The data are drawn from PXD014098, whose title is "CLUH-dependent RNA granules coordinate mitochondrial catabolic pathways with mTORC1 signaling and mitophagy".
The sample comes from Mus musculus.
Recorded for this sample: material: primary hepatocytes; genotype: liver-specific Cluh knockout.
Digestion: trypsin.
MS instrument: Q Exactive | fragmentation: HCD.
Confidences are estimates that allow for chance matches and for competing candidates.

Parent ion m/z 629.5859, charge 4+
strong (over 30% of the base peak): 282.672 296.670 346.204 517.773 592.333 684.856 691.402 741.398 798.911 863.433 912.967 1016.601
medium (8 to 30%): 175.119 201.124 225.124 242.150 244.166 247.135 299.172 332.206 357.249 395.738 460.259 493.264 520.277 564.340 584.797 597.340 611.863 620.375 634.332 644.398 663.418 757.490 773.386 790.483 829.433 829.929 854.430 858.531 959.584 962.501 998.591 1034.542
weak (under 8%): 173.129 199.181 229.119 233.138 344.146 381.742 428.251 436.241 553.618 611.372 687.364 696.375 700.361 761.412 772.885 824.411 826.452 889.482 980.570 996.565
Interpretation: ARAHGVVVEDITVEQAFRQAYR, 0.99
PTMs: none; Molecular formula: C110H175N35O33; Monoisotopic mass: 2514.3092 Da; Matched intensity: 66%; Protein: Haloacid dehalogenase-like hydrolase domain-containing protein 3 (Hdhd3, Q9CYW4); Residues: 33-54
Identified fragments:
internal TV-CO	173.129
y1	175.119
internal TV	201.124
internal VE	229.119
b5++	247.135
b6++	296.670
internal VED	344.146
b7++	346.204
b8++	395.738
b4	436.241
b9++	460.259
b5	493.264
b10++	517.773
y8++	520.277
a6	564.340
y9++	584.797
b6	592.333
y10++	634.332
y11++	684.856
b7	691.402
y12++	741.398
y13++	798.911
b16-H2O++	829.433
b16-NH3++	829.929
y14-H2O++	854.430
y14++	863.433
y15++	912.967
y16++	962.501
b10	1034.542